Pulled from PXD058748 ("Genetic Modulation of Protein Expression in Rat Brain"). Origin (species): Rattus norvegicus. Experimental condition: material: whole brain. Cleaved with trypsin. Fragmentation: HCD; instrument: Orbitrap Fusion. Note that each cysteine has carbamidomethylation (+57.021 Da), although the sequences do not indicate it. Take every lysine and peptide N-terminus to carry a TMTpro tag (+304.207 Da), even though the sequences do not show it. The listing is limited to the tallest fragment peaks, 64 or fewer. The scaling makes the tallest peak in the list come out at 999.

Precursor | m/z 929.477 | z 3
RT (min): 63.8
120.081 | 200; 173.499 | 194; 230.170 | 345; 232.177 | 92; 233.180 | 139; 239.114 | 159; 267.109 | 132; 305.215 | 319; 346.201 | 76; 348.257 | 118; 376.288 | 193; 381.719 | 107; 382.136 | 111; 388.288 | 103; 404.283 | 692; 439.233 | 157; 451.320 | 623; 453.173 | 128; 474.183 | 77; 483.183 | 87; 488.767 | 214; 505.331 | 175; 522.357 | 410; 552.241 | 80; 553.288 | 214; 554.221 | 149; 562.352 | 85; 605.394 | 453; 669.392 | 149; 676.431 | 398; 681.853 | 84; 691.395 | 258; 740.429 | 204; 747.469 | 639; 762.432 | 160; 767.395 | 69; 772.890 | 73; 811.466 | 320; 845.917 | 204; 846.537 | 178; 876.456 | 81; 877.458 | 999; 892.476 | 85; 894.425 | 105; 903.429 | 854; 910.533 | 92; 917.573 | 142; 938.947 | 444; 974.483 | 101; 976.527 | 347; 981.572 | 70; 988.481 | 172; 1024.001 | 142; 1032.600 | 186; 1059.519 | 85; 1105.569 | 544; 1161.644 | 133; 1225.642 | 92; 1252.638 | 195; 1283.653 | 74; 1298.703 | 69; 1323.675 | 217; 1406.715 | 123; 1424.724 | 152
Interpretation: VTGEADVEFATHEDAVAAM[+15.9949]AK
Posterior probability: 0.95
PTMs: oxidation on M19 | Calculated monoisotopic mass: 2785.4090 Da | Explained intensity: 82% | Cleavages seen: 20 of 20 | Residues the ladder does not order: none
Ion assignments: {"451.320": "y1", "522.357": "y2", "669.392": "y3", "740.429": "y4", "811.466": "y5", "910.533": "y6", "981.572": "y7", "1225.642": "y9", "681.853": "y10^2", "404.283": "b1", "505.331": "b2", "562.352": "b3", "691.395": "b4", "762.432": "b5", "877.458": "b6", "976.527": "b7", "1105.569": "b8", "1252.638": "b9", "1323.675": "b10", "1424.724": "b11", "845.917": "b13^2", "903.429": "b14^2", "938.947": "b15^2", "988.481": "b16^2", "1024.001": "b17^2", "1059.519": "b18^2", "605.394": "y3-64", "676.431": "y4-64", "747.469": "y5-64", "846.537": "y6-64", "917.573": "y7-64", "1032.600": "y8-64", "1161.644": "y9-64", "1298.703": "y10-64", "1406.715": "b11-18", "894.425": "b14-18^2", "376.288": "a1", "239.114": "internal TH", "267.109": "internal HE", "382.136": "internal HED", "453.173": "internal HEDA", "483.183": "internal THED", "120.081": "immonium F", "305.215": "tag ion"}